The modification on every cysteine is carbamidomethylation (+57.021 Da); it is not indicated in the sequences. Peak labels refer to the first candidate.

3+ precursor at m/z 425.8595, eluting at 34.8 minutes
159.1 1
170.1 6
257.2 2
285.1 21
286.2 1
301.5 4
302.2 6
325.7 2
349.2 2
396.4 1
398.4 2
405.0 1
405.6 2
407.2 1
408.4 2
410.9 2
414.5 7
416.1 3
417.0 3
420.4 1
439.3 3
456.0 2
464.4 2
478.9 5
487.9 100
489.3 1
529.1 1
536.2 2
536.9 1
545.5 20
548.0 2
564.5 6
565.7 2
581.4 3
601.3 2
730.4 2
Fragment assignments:
- 285.1: b2-NH3
- 302.2: b2
- 349.2: y3
- 439.3: y7++
- 478.9: y8-H2O++
- 487.9: y8++
- 545.5: y9++
- 601.3: y5
- 730.4: y6
Top hit: WDPFEHDTTK
How sure: 0.99
Monoisotopic mass: 1274.5568 Da

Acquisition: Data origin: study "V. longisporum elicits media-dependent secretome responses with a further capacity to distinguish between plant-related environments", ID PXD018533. The sample was taken from Verticillium longisporum. The proteins had been digested by trypsin. Instrument used: LTQ Orbitrap Velos. Fragmentation used: CID. Fragment tolerance: 0.5 m/z.